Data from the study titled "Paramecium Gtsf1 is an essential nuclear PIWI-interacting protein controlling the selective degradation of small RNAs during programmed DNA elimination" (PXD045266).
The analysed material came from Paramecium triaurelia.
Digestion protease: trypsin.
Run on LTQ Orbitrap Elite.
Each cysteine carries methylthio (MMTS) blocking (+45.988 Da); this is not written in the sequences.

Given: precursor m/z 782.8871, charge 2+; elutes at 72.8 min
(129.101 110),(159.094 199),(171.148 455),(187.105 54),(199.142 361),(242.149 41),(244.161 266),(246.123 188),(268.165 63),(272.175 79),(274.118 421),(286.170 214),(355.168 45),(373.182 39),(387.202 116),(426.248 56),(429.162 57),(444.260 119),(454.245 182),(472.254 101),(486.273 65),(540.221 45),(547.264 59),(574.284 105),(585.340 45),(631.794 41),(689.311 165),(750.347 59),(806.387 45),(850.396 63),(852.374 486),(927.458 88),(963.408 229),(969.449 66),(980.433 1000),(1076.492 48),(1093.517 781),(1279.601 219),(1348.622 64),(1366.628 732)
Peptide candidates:
* VVSWIQYDNSEPK (99%)
Modified residues: none; Calculated monoisotopic mass: 1563.7569 Da; Precursor mass error: +1.7 ppm; Share of listed intensity explained: 84%; Bonds covered: 7 of 12; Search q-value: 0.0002; Observed mass: 1563.760 Da; Order not shown by the fragments: N9-K13
Matched peaks: y1-H2O (129.101), imm. W (159.094), a2 (171.148), b2 (199.142), IQ internal (242.149), SW-CO internal (246.123), b3-H2O (268.165), SW internal (274.118), SWI internal (387.202), a4 (444.260), b4-H2O (454.245), b4 (472.254), VSWI internal (486.273), y9++ (547.264), y5 (574.284), b5 (585.340), y10-NH3++ (631.794), y6 (689.311), y7 (852.374), y8-NH3 (963.408), y8 (980.433), y9-NH3 (1076.492), y9 (1093.517), y10 (1279.601), y11-H2O (1348.622), y11 (1366.628)